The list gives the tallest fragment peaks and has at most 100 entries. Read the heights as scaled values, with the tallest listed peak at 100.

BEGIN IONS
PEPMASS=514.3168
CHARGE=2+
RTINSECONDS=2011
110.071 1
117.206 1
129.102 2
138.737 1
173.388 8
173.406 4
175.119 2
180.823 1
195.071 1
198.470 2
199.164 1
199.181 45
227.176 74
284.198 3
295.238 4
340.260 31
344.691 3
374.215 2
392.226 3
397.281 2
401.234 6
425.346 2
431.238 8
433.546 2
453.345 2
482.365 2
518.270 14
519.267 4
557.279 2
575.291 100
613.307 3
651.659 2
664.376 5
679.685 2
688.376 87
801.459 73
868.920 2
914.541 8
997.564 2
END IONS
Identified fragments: 175.119 (y1), 374.215 (y4), 431.238 (y5), 518.270 (y6), 575.291 (y7), 688.376 (y8), 344.691 (y8++), 801.459 (y9), 401.234 (y9++), 914.541 (y10), 227.176 (b2), 340.260 (b3), 453.345 (b4), 557.279 (y7-H2O), 392.226 (y9-H2O++), 199.181 (a2), 425.346 (a4), 284.198 (int ILG), 397.281 (int LILG)
Candidate: ILILGSGGAAR
Probability correct: 99%
PTMs: none; Formula: C45H82N14O13; Monoisotopic mass: 1026.6186 Da; Mass error: +0.5 ppm; Matched intensity: 91%; Bond coverage: 8 of 10; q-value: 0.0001; From protein: Shikimate dehydrogenase (NADP(+)) (aroE, A0A0D8FXQ3); Protein positions: 131-141; Neutral mass: 1026.619 Da; Order not fixed by the main ion series: G8-A10

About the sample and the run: Species: Ferrimicrobium acidiphilum DSM 19497. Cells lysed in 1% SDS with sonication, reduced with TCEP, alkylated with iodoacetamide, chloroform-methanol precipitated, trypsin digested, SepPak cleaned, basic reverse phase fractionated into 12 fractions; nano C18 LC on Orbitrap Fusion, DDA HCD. Protease: trypsin. MS instrument: Orbitrap Fusion | fragmentation: HCD.